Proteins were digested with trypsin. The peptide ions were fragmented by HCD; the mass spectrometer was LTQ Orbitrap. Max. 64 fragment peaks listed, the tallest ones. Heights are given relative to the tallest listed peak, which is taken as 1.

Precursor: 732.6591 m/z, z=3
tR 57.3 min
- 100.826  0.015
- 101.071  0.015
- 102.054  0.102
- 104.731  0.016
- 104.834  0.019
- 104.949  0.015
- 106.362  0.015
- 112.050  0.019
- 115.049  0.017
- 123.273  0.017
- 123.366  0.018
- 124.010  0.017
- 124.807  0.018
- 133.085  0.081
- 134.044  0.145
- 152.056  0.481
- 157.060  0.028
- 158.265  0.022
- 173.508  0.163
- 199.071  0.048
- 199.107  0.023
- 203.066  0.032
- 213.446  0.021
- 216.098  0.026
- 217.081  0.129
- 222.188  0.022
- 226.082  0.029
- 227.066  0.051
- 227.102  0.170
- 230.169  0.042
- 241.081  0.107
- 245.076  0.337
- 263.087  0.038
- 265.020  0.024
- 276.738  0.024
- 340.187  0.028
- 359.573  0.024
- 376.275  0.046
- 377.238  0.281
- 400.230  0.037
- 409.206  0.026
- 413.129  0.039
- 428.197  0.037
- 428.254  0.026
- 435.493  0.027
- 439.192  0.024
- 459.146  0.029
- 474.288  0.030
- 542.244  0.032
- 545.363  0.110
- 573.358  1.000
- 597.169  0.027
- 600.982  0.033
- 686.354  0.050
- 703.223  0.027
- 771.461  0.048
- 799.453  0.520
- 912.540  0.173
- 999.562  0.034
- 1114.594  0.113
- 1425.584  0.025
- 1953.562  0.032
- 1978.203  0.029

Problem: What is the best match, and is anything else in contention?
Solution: [+229.1629]-FPVPELSDQEGDSSSEED
How sure: 99%

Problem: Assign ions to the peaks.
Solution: 101.071 (imm Q), 102.054 (imm E), 134.044 (y1+), 199.071 (internal SE-H2O), 199.107 (internal PE-CO), 203.066 (internal SD), 217.081 (internal SE), 227.102 (internal PE), 230.169 (intact tag), 245.076 (y2-H2O+), 263.087 (y2+), 340.187 (internal PEL), 377.238 (b1+), 474.288 (b2+), 542.244 (internal PELSD), 545.363 (a3+), 573.358 (b3+), 771.461 (a5+), 799.453 (b5+), 912.540 (b6+), 999.562 (b7+), 1114.594 (b8+)